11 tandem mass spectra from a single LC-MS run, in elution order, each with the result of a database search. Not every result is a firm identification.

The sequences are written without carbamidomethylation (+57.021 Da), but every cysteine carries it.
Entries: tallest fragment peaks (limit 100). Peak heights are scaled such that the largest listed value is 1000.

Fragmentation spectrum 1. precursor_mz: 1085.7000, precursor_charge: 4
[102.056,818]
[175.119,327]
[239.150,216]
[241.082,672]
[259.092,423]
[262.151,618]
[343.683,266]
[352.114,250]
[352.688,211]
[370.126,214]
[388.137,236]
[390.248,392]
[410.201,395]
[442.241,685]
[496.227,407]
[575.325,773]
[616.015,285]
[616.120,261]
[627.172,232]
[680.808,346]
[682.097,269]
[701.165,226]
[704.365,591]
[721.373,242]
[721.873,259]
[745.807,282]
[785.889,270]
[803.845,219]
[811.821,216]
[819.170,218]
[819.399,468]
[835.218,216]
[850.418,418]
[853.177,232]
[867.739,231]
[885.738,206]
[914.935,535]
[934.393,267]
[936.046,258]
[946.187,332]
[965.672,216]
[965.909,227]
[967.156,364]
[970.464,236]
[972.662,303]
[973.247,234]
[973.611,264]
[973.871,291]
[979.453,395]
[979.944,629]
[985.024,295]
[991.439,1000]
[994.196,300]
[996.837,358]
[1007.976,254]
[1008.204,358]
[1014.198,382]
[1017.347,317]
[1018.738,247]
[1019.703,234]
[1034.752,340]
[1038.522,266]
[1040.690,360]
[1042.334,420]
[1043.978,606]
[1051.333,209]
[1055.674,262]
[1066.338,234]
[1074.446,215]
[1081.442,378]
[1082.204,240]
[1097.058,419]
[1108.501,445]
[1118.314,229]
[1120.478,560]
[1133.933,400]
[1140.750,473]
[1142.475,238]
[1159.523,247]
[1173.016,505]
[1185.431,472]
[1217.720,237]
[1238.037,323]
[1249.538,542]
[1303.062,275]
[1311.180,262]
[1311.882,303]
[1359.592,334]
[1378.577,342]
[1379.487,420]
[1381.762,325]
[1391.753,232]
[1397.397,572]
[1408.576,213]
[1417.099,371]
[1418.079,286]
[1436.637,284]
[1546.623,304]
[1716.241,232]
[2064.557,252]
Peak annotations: 175.119 [y1], 262.151 [y2], 390.248 [y3], 575.325 [y5], 704.365 [y6], 352.688 [y6^2], 819.399 [y7], 410.201 [y7^2], 991.439 [y9], 496.227 [y9^2], 1120.478 [y10], 1249.538 [y11], 1378.577 [y12], 811.821 [y14^2], 442.241 [b4], 721.373 [b12^2], 785.889 [b13^2], 850.418 [b14^2], 914.935 [b15^2], 979.453 [b16^2], 1043.978 [b17^2], 1108.501 [b18^2], 1173.016 [b19^2], 1359.592 [b22^2], 1417.099 [b23^2], 343.683 [y6-H2O^2], 745.807 [y13-NH3^2], 239.150 [b2-NH3], 970.464 [b16-H2O^2], 1408.576 [b23-NH3^2], 1081.442 [precursor-NH3^4], 370.126 [int. EEE-H2O], 388.137 [int. EEE], 102.056 [immonium E], 721.873 [b12^2 isotope]
Top hit: VRADRNLKTEEEEEEEEEEEEDDEEEEGDDEGQKSR
Estimated probability: 0.99
Elemental formula: C169H263N49O85 | Calculated mass: 4338.7764 Da | Error: -1.3 ppm | Matched intensity: 43% | Bonds covered: 21 of 35 | Neutral mass: 4338.771 Da

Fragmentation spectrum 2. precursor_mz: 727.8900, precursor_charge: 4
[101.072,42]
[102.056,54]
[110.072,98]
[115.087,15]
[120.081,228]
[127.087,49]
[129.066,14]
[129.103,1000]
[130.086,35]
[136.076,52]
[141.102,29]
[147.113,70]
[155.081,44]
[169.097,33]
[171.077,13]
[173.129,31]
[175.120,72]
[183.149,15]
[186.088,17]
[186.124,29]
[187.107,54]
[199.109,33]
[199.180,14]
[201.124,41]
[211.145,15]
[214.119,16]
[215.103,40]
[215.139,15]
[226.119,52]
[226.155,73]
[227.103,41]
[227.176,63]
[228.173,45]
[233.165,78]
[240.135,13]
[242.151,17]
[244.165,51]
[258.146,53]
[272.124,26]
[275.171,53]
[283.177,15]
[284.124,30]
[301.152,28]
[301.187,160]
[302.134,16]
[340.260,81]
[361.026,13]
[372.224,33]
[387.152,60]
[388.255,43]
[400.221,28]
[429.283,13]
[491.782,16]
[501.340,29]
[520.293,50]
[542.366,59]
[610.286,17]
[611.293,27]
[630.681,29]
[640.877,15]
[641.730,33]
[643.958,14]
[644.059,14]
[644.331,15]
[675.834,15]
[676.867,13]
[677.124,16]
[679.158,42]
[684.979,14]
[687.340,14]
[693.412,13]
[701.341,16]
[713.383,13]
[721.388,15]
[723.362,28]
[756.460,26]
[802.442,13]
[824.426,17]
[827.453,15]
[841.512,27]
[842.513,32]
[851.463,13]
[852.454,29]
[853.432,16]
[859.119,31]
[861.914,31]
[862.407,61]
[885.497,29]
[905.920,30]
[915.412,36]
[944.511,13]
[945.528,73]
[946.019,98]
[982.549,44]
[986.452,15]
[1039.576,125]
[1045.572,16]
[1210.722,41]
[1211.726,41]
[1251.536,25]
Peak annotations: 147.113 [y1], 244.165 [y2], 301.187 [y3], 429.283 [y4], 542.366 [y5], 756.460 [y7], 885.497 [y8], 982.549 [y9], 491.782 [y9^2], 1039.576 [y10], 520.293 [y10^2], 640.877 [y12^2], 129.103 [y1-H2O], 130.086 [y1-NH3], 226.155 [y2-H2O], 283.177 [y3-H2O], 986.452 [b9-NH3], 102.056 [immonium E]
Top hit: (ac)-M(ox)KGDVDVSLPKVEGDLKGPEVDIKGPK
Estimated probability: 0.90
Elemental formula: C127H214N32O43S | Calculated mass: 2907.5263 Da | Error: +1.6 ppm | Matched intensity: 40% | Bonds covered: 10 of 26 | Neutral mass: 2907.531 Da

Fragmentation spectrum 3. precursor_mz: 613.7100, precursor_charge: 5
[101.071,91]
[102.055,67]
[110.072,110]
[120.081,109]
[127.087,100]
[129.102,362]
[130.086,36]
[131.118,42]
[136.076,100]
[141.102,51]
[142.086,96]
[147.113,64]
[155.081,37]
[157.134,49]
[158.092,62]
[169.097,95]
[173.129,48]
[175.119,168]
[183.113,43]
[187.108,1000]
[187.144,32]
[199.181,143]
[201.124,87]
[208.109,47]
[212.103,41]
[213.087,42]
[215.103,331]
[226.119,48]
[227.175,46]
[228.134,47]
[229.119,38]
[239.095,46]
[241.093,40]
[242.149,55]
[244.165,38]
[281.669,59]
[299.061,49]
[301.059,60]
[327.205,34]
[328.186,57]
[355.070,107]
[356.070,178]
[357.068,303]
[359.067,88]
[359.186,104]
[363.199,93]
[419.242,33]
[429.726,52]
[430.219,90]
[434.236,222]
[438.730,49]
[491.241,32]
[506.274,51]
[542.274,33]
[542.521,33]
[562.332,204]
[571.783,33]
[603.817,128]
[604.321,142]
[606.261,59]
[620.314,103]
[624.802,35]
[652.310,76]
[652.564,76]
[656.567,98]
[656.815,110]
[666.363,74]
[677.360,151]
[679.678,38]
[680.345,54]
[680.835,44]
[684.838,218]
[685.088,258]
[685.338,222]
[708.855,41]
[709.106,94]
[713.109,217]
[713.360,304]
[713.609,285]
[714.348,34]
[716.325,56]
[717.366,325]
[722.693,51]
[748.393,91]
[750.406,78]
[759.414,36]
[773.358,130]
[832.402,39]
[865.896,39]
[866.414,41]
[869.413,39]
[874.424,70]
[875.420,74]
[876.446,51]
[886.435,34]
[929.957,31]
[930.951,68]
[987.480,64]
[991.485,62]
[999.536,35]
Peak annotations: 175.119 [y1], 363.199 [y3], 434.236 [y4], 562.332 [y5], 281.669 [y5^2], 677.360 [y6], 748.393 [y7], 876.446 [y8], 438.730 [y8^2], 991.485 [y9], 679.678 [y17^3], 722.693 [y18^3], 832.402 [y21^3], 215.103 [b2], 328.186 [b3], 158.092 [y1-NH3], 429.726 [y8-H2O^2], 430.219 [y8-NH3^2], 187.108 [a2], 101.071 [immonium Q], 102.055 [immonium E], 136.076 [immonium Y]
Top hit: DVLLQVDDERRNAEQYKDQADKASTR at M+1
Estimated probability: 0.90
Elemental formula: C126H207N41O48 | Calculated mass: 3062.5017 Da | Matched intensity: 31% | Bonds covered: 13 of 25 | Neutral mass: 3063.514 Da (M+1 peak)

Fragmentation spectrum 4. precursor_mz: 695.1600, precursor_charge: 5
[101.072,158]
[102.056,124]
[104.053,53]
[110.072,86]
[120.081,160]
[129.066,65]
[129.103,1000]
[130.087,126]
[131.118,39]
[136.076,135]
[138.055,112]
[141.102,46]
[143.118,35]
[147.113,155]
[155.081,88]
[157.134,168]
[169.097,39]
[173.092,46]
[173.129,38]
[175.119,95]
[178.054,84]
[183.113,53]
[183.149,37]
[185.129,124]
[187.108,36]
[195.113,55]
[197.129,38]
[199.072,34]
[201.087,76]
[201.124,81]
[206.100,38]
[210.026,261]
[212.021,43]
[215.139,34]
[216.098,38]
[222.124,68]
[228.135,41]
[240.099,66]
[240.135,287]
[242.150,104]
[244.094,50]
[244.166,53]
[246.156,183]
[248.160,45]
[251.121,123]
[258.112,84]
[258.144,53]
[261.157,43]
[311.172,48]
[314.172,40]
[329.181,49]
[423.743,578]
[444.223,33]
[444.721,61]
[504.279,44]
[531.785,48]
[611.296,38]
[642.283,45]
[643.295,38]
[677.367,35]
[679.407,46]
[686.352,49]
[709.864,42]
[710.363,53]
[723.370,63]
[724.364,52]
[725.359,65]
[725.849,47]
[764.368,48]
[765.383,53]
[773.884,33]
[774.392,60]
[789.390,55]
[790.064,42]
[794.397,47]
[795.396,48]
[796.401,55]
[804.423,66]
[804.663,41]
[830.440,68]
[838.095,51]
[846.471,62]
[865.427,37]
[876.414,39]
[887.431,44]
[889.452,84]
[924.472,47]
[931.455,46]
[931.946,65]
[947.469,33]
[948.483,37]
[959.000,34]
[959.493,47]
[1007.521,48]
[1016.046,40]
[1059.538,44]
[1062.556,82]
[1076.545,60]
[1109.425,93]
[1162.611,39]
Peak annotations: 147.113 [y1], 248.160 [y2], 846.471 [y7], 423.743 [y7^2], 1062.556 [y9], 531.785 [y9^2], 709.864 [y12^2], 773.884 [y13^2], 830.440 [y14^2], 959.000 [y16^2], 677.367 [y17^3], 258.144 [b2], 329.181 [b3], 129.103 [y1-H2O], 130.087 [y1-NH3], 173.092 [y3-NH3^2], 765.383 [y13-NH3^2], 240.135 [b2-H2O], 311.172 [b3-H2O], 924.472 [b8-H2O], 102.056 [a1], 101.072 [immonium Q], 710.363 [y12^2 isotope], 774.392 [y13^2 isotope], 959.493 [y16^2 isotope]
Top hit: EKAENEKIQNEQLEKLQEQVTDLRSQNTK at M+1
Estimated probability: 0.80
Neutral mass: 3470.764 Da (M+1 peak)

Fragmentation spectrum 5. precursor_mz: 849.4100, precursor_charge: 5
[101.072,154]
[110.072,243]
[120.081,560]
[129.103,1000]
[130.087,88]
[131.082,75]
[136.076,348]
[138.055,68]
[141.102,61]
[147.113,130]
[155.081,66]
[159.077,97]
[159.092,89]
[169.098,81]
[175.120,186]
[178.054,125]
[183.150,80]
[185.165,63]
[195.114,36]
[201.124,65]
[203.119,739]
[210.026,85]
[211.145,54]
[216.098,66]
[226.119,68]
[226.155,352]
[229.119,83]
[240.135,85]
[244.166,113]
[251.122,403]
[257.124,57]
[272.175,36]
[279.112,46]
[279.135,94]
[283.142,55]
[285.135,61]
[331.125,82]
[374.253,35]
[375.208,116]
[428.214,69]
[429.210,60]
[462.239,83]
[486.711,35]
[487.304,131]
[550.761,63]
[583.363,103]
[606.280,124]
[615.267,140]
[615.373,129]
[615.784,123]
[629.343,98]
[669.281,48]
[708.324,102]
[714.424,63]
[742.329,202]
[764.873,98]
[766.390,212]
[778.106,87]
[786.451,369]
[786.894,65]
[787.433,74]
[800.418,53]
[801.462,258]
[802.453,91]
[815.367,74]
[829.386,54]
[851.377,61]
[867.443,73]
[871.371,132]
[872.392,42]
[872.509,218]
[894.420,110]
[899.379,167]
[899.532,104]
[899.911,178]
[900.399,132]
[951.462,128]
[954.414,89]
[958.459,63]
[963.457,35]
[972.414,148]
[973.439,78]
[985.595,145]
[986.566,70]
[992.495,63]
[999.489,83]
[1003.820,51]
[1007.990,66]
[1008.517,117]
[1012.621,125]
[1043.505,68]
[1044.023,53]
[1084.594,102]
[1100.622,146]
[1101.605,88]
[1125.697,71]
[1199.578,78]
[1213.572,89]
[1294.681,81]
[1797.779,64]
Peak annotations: 175.120 [y1], 487.304 [y4], 714.424 [y6], 801.462 [y7], 872.509 [y8], 985.595 [y9], 1100.622 [y10], 1294.681 [y12], 894.420 [y16^2], 951.462 [y17^2], 1007.990 [y18^2], 1043.505 [y19^2], 285.135 [b2], 742.329 [b6], 871.371 [b7], 972.414 [b8], 486.711 [b8^2], 550.761 [b9^2], 708.324 [b11^2], 764.873 [b12^2], 829.386 [b13^2], 999.489 [y18-NH3^2], 954.414 [b8-H2O], 606.280 [b10-H2O^2], 331.125 [int. NTD], 101.072 [immonium Q], 110.072 [immonium H], 120.081 [immonium F], 136.076 [immonium Y], 159.092 [immonium W]
Top hit: FHRDADETKEWIEEKNQALNTDNYGHDLASVQALQR at M+1
Estimated probability: 0.55
Competing matches: FHRDADETKEWIEEKN(deam)QALNTDNYGHDLASVQALQR (0.15); FHRDADETKEWIEEKNQ(deam)ALNTDNYGHDLASVQALQR (0.10); FHRDADETKEWIEEKNQALNTDN(deam)YGHDLASVQALQR (0.05)
Neutral mass: 4242.014 Da (M+1 peak)

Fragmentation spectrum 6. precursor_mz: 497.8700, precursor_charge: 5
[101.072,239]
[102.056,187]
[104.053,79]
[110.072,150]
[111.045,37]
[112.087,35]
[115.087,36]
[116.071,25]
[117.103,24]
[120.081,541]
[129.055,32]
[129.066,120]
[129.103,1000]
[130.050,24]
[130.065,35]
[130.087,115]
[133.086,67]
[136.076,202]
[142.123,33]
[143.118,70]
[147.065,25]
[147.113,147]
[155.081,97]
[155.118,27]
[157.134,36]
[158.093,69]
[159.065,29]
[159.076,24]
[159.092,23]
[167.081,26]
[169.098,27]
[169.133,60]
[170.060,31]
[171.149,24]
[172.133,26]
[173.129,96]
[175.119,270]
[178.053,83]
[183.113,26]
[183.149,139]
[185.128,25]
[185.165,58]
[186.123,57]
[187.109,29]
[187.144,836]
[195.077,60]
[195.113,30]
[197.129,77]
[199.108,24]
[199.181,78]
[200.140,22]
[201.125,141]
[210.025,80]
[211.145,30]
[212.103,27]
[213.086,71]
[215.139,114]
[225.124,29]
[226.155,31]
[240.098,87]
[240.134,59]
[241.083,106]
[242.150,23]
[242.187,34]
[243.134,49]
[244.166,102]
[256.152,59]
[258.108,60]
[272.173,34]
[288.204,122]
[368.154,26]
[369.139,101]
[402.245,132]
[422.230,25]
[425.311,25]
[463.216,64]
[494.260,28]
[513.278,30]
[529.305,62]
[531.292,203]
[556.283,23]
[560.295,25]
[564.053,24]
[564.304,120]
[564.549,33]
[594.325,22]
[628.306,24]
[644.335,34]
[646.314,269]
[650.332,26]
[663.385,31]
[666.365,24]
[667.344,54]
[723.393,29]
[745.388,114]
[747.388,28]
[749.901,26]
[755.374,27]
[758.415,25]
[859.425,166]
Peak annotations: 175.119 [y1], 288.204 [y2], 402.245 [y3], 531.292 [y4], 646.314 [y5], 745.388 [y6], 859.425 [y7], 494.260 [y8^2], 594.325 [y10^2], 758.415 [y13^2], 215.139 [b2], 749.901 [b13^2], 158.093 [y1-NH3], 513.278 [y4-H2O], 628.306 [y5-H2O], 650.332 [y11-NH3^2], 197.129 [b2-H2O], 187.144 [a2], 101.072 [immonium Q], 102.056 [immonium E], 112.087 [immonium R-NH3]
Top hit: TLQEQLEKAKESLKNVDENIR
Estimated probability: 0.99
Elemental formula: C105H181N31O38 | Calculated mass: 2484.3184 Da | Error: -1.9 ppm | Matched intensity: 35% | Bonds covered: 11 of 20 | Neutral mass: 2484.314 Da

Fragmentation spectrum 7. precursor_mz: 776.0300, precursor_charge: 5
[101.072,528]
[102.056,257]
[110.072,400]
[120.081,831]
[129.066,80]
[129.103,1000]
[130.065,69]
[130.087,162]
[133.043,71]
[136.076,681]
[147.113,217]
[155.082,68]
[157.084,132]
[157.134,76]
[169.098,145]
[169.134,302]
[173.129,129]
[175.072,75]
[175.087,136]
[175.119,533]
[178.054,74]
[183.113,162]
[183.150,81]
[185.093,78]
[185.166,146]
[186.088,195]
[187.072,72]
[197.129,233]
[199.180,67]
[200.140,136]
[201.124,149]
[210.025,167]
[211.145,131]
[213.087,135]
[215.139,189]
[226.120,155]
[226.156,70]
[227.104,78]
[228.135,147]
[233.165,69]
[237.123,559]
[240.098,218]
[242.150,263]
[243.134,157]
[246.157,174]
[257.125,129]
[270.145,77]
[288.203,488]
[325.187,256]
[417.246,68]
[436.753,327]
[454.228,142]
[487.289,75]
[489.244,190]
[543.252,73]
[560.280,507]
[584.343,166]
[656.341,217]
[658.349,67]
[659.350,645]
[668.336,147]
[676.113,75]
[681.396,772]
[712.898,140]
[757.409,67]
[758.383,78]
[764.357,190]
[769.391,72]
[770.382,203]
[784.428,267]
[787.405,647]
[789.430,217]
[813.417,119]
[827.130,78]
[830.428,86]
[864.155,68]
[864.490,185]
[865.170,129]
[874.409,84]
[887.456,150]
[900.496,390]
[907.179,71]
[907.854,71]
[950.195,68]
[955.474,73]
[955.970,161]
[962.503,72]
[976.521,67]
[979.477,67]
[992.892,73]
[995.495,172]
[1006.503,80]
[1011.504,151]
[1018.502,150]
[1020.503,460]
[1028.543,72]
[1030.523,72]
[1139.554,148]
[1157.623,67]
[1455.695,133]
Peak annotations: 175.119 [y1], 246.157 [y2], 489.244 [y4], 560.280 [y5], 659.350 [y6], 787.405 [y7], 900.496 [y8], 1028.543 [y9], 543.252 [b5], 656.341 [b6], 784.428 [b7], 864.490 [b23^3], 950.195 [b25^3], 992.892 [b26^3], 769.391 [y7-H2O], 770.382 [y7-NH3], 1011.504 [y9-NH3], 789.430 [b14-H2O^2], 102.056 [a1], 101.072 [immonium Q]
Top hit: ERDAALKQLEALEKEKAAKLEILQ(deam)QQLQVANEAR
Estimated probability: 0.30
Competing matches: ERDAALKQLEALEKEKAAKLEILQQ(deam)QLQVANEAR (0.25); ERDAALKQ(deam)LEALEKEKAAKLEILQQQLQVANEAR (0.20); ERDAALKQLEALEKEKAAKLEILQQQLQVANEAR at M+1 (0.10)
Neutral mass: 3875.114 Da

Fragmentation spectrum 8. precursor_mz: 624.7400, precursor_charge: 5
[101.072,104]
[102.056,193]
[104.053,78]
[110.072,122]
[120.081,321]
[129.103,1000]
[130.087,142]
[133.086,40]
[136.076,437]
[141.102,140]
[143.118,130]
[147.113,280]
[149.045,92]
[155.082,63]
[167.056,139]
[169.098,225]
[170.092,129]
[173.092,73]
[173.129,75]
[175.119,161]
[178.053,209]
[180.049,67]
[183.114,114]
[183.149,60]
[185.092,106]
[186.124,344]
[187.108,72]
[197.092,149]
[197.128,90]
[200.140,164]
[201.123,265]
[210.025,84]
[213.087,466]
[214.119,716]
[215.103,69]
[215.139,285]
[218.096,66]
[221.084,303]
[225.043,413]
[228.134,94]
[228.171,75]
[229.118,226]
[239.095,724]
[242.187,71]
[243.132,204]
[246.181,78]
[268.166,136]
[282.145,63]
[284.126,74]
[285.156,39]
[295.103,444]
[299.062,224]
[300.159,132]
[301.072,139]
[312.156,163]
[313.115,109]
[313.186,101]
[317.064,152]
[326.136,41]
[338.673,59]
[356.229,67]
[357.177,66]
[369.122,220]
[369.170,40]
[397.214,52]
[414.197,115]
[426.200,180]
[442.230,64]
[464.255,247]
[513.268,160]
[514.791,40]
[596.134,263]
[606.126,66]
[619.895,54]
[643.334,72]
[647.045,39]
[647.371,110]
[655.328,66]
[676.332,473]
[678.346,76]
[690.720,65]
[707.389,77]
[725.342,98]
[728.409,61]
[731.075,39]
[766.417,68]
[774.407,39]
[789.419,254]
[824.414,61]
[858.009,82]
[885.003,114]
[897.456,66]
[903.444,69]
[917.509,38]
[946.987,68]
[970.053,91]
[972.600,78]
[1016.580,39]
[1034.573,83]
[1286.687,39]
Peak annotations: 147.113 [y1], 246.181 [y2], 464.255 [y4], 676.332 [y6], 338.673 [y6^2], 789.419 [y7], 917.509 [y8], 1016.580 [y9], 643.334 [y12^2], 707.389 [y13^2], 885.003 [y17^2], 970.053 [y19^2], 647.045 [y19^3], 1034.573 [y20^2], 214.119 [b2], 313.186 [b3], 442.230 [b4], 513.268 [b5], 725.342 [b7], 824.414 [b8], 129.103 [y1-H2O], 130.087 [y1-NH3], 228.171 [y2-H2O], 197.092 [b2-NH3], 186.124 [a2], 228.134 [int. GLG], 284.126 [int. APD], 285.156 [int. GLGG], 312.156 [int. PDV], 356.229 [int. LGGK], 357.177 [int. EGLG], 414.197 [int. NVEA], 102.056 [immonium E], 104.053 [immonium M]
Top hit: VNVEAPDVN(deam)LEGLGGKLKGPDVKLPDMSVK
Estimated probability: 0.85
Competing matches: VNVEAPDVNLEGLGGKLKGPDVKLPDMSVK at M+1 (0.15)
The extra dalton could be deamidation or an isotope peak.
Elemental formula: C137H231N35O45S | Calculated mass: 3118.6584 Da | Error: +1.7 ppm | Matched intensity: 37% | Bonds covered: 18 of 29 | Neutral mass: 3118.664 Da

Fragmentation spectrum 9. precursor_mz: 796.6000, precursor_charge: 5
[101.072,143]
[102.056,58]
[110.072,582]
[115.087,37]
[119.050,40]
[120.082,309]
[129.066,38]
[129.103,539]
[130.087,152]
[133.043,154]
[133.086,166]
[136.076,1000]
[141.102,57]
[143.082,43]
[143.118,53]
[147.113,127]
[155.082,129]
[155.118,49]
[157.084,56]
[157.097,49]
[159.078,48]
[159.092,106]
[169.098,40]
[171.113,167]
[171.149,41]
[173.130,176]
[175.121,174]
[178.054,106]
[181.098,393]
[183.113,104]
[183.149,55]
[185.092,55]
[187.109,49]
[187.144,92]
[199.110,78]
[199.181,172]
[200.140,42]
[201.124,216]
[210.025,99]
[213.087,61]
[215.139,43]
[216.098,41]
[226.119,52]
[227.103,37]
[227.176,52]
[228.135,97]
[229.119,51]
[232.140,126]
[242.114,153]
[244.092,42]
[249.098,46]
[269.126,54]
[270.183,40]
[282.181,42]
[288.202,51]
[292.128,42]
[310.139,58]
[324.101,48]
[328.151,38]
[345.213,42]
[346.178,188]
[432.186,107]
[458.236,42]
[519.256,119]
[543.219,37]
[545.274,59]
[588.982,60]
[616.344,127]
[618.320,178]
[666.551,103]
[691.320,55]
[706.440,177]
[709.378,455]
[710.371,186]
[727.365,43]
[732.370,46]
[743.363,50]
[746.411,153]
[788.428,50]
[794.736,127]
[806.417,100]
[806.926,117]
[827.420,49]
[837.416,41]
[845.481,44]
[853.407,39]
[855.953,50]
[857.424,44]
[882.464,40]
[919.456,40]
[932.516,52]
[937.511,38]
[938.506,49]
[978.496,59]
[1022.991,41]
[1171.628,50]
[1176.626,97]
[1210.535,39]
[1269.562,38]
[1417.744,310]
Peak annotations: 175.121 [y1], 232.140 [y2], 181.098 [y3^2], 519.256 [y5], 618.320 [y6], 746.411 [y7], 845.481 [y8], 932.516 [y9], 1176.626 [y11], 1417.744 [y14], 709.378 [y14^2], 201.124 [b2], 882.464 [y17-H2O^2], 183.113 [b2-H2O], 346.178 [b3-H2O], 173.130 [a2], 155.082 [int. PG], 157.097 [int. SP-CO], 159.078 [int. TG], 169.098 [int. SV-H2O], 171.113 [int. PT-CO], 185.092 [int. SP], 187.109 [int. SV], 199.110 [int. PT], 199.181 [int. II-CO], 200.140 [int. IN-CO], 216.098 [int. DQ-CO], 227.103 [int. EP], 227.176 [int. II], 228.135 [int. IN], 242.114 [int. PGS], 244.092 [int. DQ], 310.139 [int. PTE-H2O], 324.101 [int. YC], 328.151 [int. PTE], 101.072 [immonium Q], 102.056 [immonium E], 110.072 [immonium H], 120.082 [immonium F], 133.043 [immonium C(cam)], 136.076 [immonium Y]
Top hit: VTYCPTEPGN(deam)YIINIKFADQHVPGSPFSVKVTGEGR
Estimated probability: 0.35
Competing matches: VTYCPTEPGNYIIN(deam)IKFADQHVPGSPFSVKVTGEGR (0.30); VTYCPTEPGNYIINIKFADQ(deam)HVPGSPFSVKVTGEGR (0.20)
Positional isomers that this scan does not fully resolve.
Neutral mass: 3977.964 Da

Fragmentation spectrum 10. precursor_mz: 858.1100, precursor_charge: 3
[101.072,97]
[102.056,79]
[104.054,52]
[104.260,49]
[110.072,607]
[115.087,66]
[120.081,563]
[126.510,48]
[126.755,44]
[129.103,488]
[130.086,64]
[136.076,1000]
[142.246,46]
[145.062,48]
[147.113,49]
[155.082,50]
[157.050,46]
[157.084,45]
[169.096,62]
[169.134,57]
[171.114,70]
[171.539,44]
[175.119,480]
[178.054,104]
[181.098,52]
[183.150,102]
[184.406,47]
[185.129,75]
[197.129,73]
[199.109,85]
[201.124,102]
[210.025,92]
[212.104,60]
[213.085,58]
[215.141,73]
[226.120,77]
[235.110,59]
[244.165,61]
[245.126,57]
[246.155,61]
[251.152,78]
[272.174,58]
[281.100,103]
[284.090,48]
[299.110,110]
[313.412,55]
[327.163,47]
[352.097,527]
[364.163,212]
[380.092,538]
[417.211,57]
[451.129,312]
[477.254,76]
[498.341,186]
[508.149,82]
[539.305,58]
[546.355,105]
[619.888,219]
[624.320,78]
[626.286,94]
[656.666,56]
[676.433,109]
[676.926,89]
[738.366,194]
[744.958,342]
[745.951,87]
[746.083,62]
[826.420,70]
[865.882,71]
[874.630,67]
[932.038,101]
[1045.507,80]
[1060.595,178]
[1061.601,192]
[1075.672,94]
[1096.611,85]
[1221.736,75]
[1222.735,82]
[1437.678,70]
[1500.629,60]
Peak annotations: 175.119 [y1], 498.341 [y4], 546.355 [y10^2], 619.888 [y11^2], 676.433 [y12^2], 744.958 [y13^2], 1096.611 [y20^2], 1221.736 [y11-NH3], 364.163 [int. PEH], 624.320 [int. PEHIF], 102.056 [immonium E], 110.072 [immonium H], 120.081 [immonium F], 136.076 [immonium Y], 1222.735 [y11-NH3 isotope]
Top hit: CGYAGSN(deam)FPEHIFPALVGRPIIR
Estimated probability: 0.60
Competing matches: CGYAGSNFPEHIFPALVGRPIIR at M+1 (0.25)
The extra dalton could be deamidation or an isotope peak.
Neutral mass: 2571.308 Da

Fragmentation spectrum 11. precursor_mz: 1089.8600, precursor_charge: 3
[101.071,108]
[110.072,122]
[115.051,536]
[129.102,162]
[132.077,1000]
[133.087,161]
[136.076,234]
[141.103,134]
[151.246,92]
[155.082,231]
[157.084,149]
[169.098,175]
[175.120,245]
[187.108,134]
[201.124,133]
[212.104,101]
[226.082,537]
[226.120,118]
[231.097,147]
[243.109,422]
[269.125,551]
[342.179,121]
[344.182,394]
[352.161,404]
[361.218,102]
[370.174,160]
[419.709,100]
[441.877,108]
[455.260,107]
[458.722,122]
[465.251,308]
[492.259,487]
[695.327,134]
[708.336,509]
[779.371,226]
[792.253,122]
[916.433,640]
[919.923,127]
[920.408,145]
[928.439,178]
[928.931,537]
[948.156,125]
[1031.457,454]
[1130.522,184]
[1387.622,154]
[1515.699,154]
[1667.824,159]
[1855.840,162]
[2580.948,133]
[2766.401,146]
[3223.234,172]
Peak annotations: 175.120 [y1], 361.218 [y3], 492.259 [y4], 708.336 [y6], 779.371 [y7], 916.433 [y8], 458.722 [y8^2], 1031.457 [y9], 1130.522 [y10], 1387.622 [y12], 1515.699 [y13], 1855.840 [y17], 928.439 [y17^2], 243.109 [b2], 919.923 [y17-NH3^2], 226.082 [b2-NH3], 269.125 [int. PGN], 344.182 [int. LTE], 352.161 [int. VDH], 370.174 [int. PGNT], 101.071 [immonium Q], 110.072 [immonium H]
Top hit: NQPGNTLTEILETPATAQQEVDHATDMVSR at M+1
Estimated probability: 0.90
Elemental formula: C135H220N40O52S | Calculated mass: 3265.5521 Da | Matched intensity: 52% | Bonds covered: 12 of 29 | Neutral mass: 3266.558 Da (M+1 peak)

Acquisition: Sample origin: Homo sapiens. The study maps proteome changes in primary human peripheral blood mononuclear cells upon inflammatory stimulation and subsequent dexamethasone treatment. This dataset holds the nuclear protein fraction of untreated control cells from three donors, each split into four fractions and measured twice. Recorded for this sample: material: peripheral blood mononuclear cells; treatment: untreated control; extract: nuclear proteins; method: Q Exactive LC-MS/MS. The peptides result from digestion with trypsin. Acquired with HCD fragmentation.